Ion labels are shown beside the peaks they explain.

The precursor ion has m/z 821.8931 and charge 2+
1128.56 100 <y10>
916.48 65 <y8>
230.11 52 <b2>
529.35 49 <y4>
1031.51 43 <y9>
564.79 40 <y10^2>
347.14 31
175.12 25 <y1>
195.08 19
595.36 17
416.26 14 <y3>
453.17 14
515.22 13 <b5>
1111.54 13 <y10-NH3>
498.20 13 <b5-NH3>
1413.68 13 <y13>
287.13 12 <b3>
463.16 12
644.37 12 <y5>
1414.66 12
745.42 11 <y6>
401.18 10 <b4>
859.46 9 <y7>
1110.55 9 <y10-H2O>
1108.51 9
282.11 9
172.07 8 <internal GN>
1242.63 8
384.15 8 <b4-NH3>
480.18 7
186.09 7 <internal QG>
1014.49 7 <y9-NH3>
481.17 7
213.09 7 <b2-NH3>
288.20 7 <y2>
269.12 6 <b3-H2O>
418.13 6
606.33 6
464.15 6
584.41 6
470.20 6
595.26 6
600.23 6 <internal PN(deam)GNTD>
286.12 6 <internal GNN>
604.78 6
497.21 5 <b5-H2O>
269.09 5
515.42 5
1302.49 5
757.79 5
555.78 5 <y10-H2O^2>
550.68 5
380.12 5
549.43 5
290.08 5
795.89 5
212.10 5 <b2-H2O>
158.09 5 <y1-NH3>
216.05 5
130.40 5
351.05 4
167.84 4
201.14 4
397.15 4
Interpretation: TQGNNPN(deam)GNTDIQLR
Assignment confidence: 0.99
PTMs: deamidation on N7 | Formula: C65H107N23O27 | Precursor error: +0.6 ppm | Intensity explained: 69% | Bond coverage: 13 of 14 | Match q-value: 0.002 | Protein: SusC/RagA family TonB-linked outer membrane protein (GCM10007049_24280, A0A918Q1D7) | Order not shown by the fragments: T1-Q2

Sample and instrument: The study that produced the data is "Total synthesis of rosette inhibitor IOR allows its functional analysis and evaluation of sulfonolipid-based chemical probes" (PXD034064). The proteins underwent trypsin digestion.